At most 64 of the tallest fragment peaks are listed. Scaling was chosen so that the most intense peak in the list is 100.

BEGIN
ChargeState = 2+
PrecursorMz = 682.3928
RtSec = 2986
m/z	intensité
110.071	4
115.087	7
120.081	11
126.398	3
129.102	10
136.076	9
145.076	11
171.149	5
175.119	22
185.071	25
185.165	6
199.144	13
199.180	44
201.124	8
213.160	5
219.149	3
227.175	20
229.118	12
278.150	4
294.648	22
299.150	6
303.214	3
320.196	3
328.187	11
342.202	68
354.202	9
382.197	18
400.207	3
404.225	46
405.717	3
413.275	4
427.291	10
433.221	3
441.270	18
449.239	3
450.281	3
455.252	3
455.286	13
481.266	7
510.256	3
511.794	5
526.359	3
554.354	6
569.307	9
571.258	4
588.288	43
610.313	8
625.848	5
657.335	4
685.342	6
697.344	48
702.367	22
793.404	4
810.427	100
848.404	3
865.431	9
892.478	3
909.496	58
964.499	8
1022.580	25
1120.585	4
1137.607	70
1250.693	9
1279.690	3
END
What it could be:
- ILDLVISC(cam)FKR, 99%
Precursor error: +1.2 ppm
Bonds covered: 10 of 10
Precursor neutral mass: 1362.771 Da
Order taken from the database: none
Ion assignments:
120.08,imm(F)
175.12,y1
185.17,int LV-28
199.18,a2
201.12,int IS
213.16,int LV
227.18,b2
229.12,int LD
303.21,y2
328.19,int DLV
342.20,b3
405.72,y6^2+
413.28,int LVIS
427.29,a4
441.27,int LDLV
450.28,y3
455.25,y7^2+
455.29,b4
511.79,y8^2+
526.36,a5
554.35,b5
569.31,y9^2+
610.31,y4
625.85,y10^2+
697.34,y5
793.40,y6-17
810.43,y6
892.48,y7-17
909.50,y7
1022.58,y8
1120.59,y9-17
1137.61,y9
1250.69,y10

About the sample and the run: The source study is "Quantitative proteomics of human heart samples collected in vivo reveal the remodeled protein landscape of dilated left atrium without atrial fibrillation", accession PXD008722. Organism: Homo sapiens. The sample: material: right atrium biopsy; clinical group: mitral valve regurgitation; fraction: 7. Proteins were subjected to digestion with trypsin. Setup: Q Exactive, HCD.